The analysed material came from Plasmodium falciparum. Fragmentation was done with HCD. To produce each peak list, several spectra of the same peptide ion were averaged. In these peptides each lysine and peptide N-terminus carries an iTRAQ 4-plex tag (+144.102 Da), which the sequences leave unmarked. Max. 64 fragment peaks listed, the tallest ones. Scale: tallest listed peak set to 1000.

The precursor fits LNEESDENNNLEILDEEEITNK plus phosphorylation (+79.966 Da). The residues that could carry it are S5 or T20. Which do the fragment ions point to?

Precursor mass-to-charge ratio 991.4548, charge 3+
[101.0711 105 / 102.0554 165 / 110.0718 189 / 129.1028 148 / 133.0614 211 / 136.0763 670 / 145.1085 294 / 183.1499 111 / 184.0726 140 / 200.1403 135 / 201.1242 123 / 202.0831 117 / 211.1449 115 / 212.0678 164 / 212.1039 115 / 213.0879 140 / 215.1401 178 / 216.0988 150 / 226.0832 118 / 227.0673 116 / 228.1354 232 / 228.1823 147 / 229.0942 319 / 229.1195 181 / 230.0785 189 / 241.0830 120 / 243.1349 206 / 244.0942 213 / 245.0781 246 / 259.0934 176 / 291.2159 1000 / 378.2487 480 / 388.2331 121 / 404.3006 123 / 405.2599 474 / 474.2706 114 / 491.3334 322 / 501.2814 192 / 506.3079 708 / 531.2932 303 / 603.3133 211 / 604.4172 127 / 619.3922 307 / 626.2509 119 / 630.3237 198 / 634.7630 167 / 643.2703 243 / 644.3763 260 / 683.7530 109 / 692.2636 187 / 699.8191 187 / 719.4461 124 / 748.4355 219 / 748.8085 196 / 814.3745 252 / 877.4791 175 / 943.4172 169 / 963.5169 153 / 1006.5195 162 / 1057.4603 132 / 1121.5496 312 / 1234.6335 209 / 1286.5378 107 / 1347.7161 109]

The location is S5: LNEES(ph)DENNNLEILDEEEITNK. The assignment to S5 agrees with y3 at 506.3079, y4 at 619.3922 and y8 at 1121.5496, while the assignment to T20 does not.

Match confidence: confident, 99%
Peaks accounted for: y1 +K 291.2159 | y2 +N 405.2599 | y3 +T 506.3079 | y4 +I 619.3922 | y5 +E 748.4355 | y6 +E 877.4791 | y7 +E 1006.5195 | y8 +D 1121.5496 | y9 +L 1234.6335 | y10 +I 1347.7161 | b3 +LNE 501.2814 | b4 +E 630.3237 | y2-NH3 388.2331 | b6-H3PO4 814.3745 | b7-H3PO4 943.4172 | b8-H3PO4 1057.4603 | imm. E 102.0554 | whole tag 145.1085